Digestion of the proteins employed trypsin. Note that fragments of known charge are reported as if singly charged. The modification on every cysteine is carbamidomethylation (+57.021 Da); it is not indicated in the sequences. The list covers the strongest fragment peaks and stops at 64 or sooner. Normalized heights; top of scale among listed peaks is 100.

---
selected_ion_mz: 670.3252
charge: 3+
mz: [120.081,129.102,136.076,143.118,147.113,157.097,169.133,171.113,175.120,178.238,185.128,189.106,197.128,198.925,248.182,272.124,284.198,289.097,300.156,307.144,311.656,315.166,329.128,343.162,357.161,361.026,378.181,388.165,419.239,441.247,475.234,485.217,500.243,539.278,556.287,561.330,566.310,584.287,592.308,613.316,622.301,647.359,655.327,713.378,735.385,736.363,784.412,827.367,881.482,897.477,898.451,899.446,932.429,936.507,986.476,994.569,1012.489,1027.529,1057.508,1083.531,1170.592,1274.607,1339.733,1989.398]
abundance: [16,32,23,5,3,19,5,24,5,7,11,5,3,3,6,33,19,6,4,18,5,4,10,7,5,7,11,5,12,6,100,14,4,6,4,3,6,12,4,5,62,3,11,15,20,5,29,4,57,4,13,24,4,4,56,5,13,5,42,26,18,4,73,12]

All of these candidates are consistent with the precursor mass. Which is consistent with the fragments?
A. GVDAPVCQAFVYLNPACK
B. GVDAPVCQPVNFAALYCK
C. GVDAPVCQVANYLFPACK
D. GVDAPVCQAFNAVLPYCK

Select C (GVDAPVCQVANYLFPACK). Matched fragment ions of the b and y series: 10 for A, 8 for B, 15 for C and 8 for D.

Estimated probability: 99%
Annotated peaks:
y4 475.234
y5 622.301
b3 272.124
a2 129.102
y9 1083.531
internal VA 171.113
imm(Y) 136.076
y6 735.385
b2 157.097
y2 307.144
imm(F) 120.081
internal PVCQ 485.217
y7 898.451
y8 1012.489
internal PVCQV 584.287
y3 378.181
internal PVCQVA 655.327
internal PAC 329.128
b4 343.162
b6 539.278
internal CQ 289.097
internal PVC 357.161
internal VCQ 388.165
internal PV-CO 169.133
y5(2+) 311.656
internal VA-CO 143.118
b8 827.367
a4 315.166
y1 147.113
internal PV 197.128